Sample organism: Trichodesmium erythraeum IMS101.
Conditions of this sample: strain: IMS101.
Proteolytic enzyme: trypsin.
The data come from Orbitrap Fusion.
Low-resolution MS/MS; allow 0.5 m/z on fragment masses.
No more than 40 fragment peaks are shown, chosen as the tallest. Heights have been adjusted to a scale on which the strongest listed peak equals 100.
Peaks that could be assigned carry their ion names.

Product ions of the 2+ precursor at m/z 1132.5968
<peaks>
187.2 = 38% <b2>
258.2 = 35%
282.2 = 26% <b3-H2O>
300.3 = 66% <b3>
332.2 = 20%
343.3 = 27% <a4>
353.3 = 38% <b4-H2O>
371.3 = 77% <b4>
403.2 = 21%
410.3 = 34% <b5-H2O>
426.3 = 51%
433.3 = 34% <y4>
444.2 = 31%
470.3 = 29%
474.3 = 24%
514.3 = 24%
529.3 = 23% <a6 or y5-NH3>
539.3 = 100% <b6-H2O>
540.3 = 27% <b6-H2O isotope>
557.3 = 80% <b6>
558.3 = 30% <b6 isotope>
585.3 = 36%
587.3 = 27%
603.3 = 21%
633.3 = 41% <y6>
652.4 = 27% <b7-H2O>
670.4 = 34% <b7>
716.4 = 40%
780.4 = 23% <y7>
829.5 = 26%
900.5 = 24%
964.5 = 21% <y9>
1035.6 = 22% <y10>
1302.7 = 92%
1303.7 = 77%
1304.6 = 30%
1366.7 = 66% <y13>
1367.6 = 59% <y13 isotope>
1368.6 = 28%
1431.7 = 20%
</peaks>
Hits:
- SVIAGEIVEPYAAALM(ox)SLAQSK - 0.99
Modified residues: oxidation on M16
Molecular formula: C100H166N24O33S
Precursor mass error: +0.9 ppm
Explained intensity: 58%
Cleavages seen: 11 of 21
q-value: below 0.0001
Protein: ATP synthase subunit delta (atpH, Q112Z5)
Residues: 2-23
Organism: Trichodesmium erythraeum
Residues the ladder does not order: S1-V2, G5-E6, V8-E9, P10-A12, A14-L15, S17-L18, A19-K22